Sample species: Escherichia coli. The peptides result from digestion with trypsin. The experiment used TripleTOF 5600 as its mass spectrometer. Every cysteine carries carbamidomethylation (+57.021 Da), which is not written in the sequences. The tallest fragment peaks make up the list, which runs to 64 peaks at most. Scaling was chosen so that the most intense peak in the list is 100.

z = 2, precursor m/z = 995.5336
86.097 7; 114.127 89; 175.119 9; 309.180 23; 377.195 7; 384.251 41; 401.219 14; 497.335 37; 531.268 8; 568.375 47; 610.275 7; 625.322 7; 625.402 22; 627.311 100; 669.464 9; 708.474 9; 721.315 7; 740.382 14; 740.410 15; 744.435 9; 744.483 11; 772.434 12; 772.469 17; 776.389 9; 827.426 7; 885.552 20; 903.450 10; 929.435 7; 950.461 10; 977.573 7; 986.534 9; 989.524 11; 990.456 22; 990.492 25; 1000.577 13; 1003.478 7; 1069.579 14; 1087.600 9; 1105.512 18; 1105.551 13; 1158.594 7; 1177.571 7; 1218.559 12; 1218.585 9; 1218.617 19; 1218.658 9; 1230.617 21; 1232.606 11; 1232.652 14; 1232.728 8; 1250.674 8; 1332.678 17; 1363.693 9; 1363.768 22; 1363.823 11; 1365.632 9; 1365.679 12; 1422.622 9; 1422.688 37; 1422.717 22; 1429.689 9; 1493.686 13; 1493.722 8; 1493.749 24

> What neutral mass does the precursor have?
That works out to 1989.053 Da: (m/z − 1.00728) × 2.

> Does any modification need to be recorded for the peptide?
Yes. Reportable: dimethylation on the N-terminus.

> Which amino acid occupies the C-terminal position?
That is arginine (R).

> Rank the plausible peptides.
(+28.03)-ILELAGFLDSYIPEPER
Conf.: 0.90

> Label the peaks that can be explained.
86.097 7 Imm-L/I; 114.127 89 a1; 175.119 9 y1; 309.180 23 ?; 377.195 7 ?; 384.251 41 b3; 401.219 14 y3; 497.335 37 b4; 531.268 8 ?; 568.375 47 b5; 610.275 7 y5-NH3; 625.322 7 ?; 625.402 22 b6; 627.311 100 y5; 669.464 9 ?; 708.474 9 ?; 721.315 7 ?; 740.382 14 y6; 740.410 15 ?; 744.435 9 ?; 744.483 11 ?; 772.434 12 ?; 772.469 17 b7; 776.389 9 ?; 827.426 7 ?; 885.552 20 b8; 903.450 10 y7; 929.435 7 ?; 950.461 10 ?; 977.573 7 ?; 986.534 9 precursor-H2O²⁺; 989.524 11 ?; 990.456 22 ?; 990.492 25 y8; 1000.577 13 b9; 1003.478 7 ?; 1069.579 14 b10-H2O; 1087.600 9 b10; 1105.512 18 y9; 1105.551 13 ?; 1158.594 7 ?; 1177.571 7 ?; 1218.559 12 ?; 1218.585 9 y10; 1218.617 19 ?; 1218.658 9 ?; 1230.617 21 ?; 1232.606 11 ?; 1232.652 14 b11-H2O; 1232.728 8 ?; 1250.674 8 b11; 1332.678 17 ?; 1363.693 9 ?; 1363.768 22 b12; 1363.823 11 ?; 1365.632 9 ?; 1365.679 12 y11; 1422.622 9 ?; 1422.688 37 y12; 1422.717 22 ?; 1429.689 9 ?; 1493.686 13 ?; 1493.722 8 y13; 1493.749 24 ?

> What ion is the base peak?
m/z 627.311 represents y5, namely the last 5 residues (PEPER), charge 1+.

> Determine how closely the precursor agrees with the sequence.
The calculated value is m/z 995.5302, and the resulting error is +3.4 ppm.

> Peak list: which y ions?
y1, y3, y5, y6, y7, y8, y9, y10, y11, y12 and y13.